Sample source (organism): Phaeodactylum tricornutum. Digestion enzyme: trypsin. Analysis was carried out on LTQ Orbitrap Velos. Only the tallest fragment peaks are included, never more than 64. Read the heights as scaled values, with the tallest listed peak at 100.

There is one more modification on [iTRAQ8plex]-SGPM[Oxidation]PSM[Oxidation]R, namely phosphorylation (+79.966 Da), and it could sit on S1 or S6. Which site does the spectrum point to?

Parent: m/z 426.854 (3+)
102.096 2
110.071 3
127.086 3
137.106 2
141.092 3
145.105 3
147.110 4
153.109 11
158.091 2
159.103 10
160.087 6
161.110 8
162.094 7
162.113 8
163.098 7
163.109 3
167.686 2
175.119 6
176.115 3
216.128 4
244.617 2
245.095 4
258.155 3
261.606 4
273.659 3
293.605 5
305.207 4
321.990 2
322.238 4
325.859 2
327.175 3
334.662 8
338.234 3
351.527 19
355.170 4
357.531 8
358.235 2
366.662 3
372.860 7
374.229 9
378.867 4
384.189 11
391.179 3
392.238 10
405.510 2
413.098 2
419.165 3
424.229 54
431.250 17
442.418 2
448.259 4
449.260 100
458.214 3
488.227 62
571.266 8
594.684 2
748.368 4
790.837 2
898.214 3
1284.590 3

A modification at S6 accounts for y4++ at 293.605, b1 at 392.238 and b2 at 449.260, whereas one at S1 does not. The answer is S6, corresponding to [iTRAQ8plex]-SGPM[Oxidation]PS[Phospho]M[Oxidation]R.

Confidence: secure
Fragment matches:
- y1-NH3, 158.09
- y1, 175.12
- y4-H3PO4++, 244.62
- internal PM[Oxidation], 245.10
- y2-CH4SO, 258.16
- y4-CH4SO++, 261.61
- y4++, 293.61
- y6-H3PO4++, 366.66
- y3-H3PO4, 391.18
- b1, 392.24
- b2-H2O, 431.25
- b2, 449.26
- y4-H3PO4, 488.23